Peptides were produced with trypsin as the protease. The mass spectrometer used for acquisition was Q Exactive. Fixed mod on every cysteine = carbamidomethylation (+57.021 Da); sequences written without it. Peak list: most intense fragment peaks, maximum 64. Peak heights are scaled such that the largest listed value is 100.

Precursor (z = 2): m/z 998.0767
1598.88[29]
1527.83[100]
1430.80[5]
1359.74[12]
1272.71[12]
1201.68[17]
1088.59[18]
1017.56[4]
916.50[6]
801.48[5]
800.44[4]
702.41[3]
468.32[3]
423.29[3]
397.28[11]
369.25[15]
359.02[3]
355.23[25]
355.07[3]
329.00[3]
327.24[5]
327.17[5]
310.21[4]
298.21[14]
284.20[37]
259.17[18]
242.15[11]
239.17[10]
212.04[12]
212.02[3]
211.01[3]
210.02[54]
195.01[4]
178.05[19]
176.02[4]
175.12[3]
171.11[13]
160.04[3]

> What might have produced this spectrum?
VALIAPASAIATDVLEATLR
Posterior probability: 99%

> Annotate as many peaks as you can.
171.11 is b2, 175.12 is y1, 284.20 is b3, 298.21 is int(ALI), 327.17 is int(APAS), 369.25 is int(ALIA), 397.28 is b4, 468.32 is b5, 702.41 is y6, 801.48 is y7, 916.50 is y8, 1017.56 is y9, 1088.59 is y10, 1201.68 is y11, 1272.71 is y12, 1359.74 is y13, 1527.83 is y15, 1598.88 is y16